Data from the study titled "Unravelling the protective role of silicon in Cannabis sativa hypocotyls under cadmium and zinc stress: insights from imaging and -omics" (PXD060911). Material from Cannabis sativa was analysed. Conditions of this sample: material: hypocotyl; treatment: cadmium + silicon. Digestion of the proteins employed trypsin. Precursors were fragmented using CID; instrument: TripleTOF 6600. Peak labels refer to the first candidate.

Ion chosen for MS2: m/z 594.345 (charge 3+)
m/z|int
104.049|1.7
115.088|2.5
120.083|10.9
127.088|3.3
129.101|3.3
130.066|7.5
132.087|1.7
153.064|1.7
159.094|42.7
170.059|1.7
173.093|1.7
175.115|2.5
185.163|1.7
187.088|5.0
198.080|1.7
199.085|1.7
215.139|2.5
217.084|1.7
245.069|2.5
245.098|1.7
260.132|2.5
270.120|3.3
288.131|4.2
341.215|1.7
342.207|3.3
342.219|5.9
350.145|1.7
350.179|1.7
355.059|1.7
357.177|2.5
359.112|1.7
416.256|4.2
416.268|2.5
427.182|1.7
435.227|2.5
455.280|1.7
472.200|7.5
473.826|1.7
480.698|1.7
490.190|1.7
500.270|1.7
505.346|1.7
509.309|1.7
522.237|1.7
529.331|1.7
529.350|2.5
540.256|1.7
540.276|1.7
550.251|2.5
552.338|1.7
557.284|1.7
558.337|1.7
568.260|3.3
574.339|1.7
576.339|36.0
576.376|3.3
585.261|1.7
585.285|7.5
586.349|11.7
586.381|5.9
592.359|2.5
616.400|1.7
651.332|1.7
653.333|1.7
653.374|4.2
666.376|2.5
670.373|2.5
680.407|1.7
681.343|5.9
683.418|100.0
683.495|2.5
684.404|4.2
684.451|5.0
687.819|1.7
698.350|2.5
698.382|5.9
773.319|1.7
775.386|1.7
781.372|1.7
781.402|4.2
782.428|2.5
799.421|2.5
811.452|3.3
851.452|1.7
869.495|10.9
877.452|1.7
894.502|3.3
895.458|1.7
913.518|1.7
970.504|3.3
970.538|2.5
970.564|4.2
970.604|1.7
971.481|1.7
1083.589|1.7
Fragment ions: 175.115 [y_1 +R] | 416.256 [y_3 +QL] | 529.350 [y_4 +I] | 683.418 [y_6 +PG] | 342.219 [y_6 2+] | 869.495 [y_7 +W] | 970.538 [y_8 +T] | 472.200 [b_4] | 585.285 [b_5 +L] | 698.382 [b_6 +L] | 811.452 [b_7 +I] | 568.260 [b_5-NH3] | 681.343 [b_6-NH3] | 894.502 [b_8-H2O] | 670.373 [a_6] | 215.139 [internal-IT] | 270.120 [internal-TW-H2O] | 288.131 [internal-TW] | 341.215 [internal-NLL] | 357.177 [internal-ENL] | 509.309 [internal-PGIQL] | 159.094 [W immonium]
Interpretation: LDENLLITWPGIQLR (highly likely)
Mods: none | Calculated mass: 1779.9883 Da | Matched intensity: 51% | Cleavages seen: 9 of 14 | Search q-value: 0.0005 | Precursor neutral mass: 1780.013 Da | Order taken from the database: L1-N4, P10-G11, Q13-L14